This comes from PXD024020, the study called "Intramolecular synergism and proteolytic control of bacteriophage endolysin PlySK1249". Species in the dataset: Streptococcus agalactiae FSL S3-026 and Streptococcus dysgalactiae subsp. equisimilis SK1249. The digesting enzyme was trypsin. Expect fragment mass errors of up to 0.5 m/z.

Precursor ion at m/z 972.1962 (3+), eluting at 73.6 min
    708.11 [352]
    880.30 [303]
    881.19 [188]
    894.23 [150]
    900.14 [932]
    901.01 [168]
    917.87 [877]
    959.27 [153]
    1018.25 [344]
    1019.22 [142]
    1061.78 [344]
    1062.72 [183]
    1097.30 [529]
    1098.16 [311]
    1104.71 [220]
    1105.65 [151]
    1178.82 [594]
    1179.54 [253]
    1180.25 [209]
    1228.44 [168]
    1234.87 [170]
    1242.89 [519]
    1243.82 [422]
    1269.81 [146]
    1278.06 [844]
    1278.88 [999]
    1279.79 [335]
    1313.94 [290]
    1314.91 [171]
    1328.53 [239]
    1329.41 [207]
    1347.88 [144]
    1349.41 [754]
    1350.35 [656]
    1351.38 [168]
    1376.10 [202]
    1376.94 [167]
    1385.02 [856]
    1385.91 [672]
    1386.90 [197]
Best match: AITHAVGVQLNPNVTVQQVDQEIVTLQ
Reliability: low
Precursor neutral mass: 2913.567 Da
Ions assigned:
    708.11 [352] (b14^2)
    880.30 [303] (n/a)
    881.19 [188] (n/a)
    894.23 [150] (n/a)
    900.14 [932] (n/a)
    901.01 [168] (n/a)
    917.87 [877] (n/a)
    959.27 [153] (n/a)
    1018.25 [344] (n/a)
    1019.22 [142] (n/a)
    1061.78 [344] (n/a)
    1062.72 [183] (n/a)
    1097.30 [529] (n/a)
    1098.16 [311] (n/a)
    1104.71 [220] (b11)
    1105.65 [151] (b11 iso1)
    1178.82 [594] (n/a)
    1179.54 [253] (n/a)
    1180.25 [209] (n/a)
    1228.44 [168] (b23^2)
    1234.87 [170] (n/a)
    1242.89 [519] (n/a)
    1243.82 [422] (n/a)
    1269.81 [146] (n/a)
    1278.06 [844] (b24^2)
    1278.88 [999] (n/a)
    1279.79 [335] (n/a)
    1313.94 [290] (n/a)
    1314.91 [171] (n/a)
    1328.53 [239] (b25^2)
    1329.41 [207] (n/a)
    1347.88 [144] (n/a)
    1349.41 [754] (n/a)
    1350.35 [656] (n/a)
    1351.38 [168] (n/a)
    1376.10 [202] (n/a)
    1376.94 [167] (n/a)
    1385.02 [856] (b26^2)
    1385.91 [672] (n/a)
    1386.90 [197] (n/a)